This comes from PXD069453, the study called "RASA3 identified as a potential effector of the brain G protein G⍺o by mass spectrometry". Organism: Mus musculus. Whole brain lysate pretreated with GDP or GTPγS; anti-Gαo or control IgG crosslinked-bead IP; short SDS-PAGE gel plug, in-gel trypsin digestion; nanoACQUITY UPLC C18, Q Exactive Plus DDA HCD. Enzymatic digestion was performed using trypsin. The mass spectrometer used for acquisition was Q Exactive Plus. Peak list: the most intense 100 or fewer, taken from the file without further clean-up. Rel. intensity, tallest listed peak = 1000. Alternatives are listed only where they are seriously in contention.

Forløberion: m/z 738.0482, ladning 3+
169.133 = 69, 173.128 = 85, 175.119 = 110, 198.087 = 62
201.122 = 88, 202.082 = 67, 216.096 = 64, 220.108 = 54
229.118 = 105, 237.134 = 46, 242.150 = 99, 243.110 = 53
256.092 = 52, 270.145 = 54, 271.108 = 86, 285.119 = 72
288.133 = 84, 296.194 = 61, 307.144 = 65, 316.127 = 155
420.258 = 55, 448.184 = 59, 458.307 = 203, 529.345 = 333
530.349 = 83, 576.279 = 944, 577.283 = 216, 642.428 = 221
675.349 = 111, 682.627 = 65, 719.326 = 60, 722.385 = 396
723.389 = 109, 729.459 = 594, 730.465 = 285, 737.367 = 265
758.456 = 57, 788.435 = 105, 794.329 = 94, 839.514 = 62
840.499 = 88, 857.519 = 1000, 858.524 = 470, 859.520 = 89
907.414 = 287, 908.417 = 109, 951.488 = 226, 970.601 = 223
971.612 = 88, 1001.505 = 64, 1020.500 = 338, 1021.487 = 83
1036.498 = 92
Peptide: VHPSEDEILIQYLVPATC(cam)K
Confidence: firm
Mods: carbamidomethylation on C18; Formula: C99H158N24O31S; Monoisotopic mass: 2211.1246 Da; Bond coverage: 9 of 18; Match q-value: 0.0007; Species: Mus musculus; Measured neutral mass: 2211.123 Da
Fragment matches: y2 at 307.144 | y5 at 576.279 | y6 at 675.349 | y7 at 788.435 | y8 at 951.488 | b2 at 237.134 | b7 at 794.329 | b8 at 907.414 | b9 at 1020.500 | PAT internal at 270.145 | y5 M+1 at 577.283 | b8 M+1 at 908.417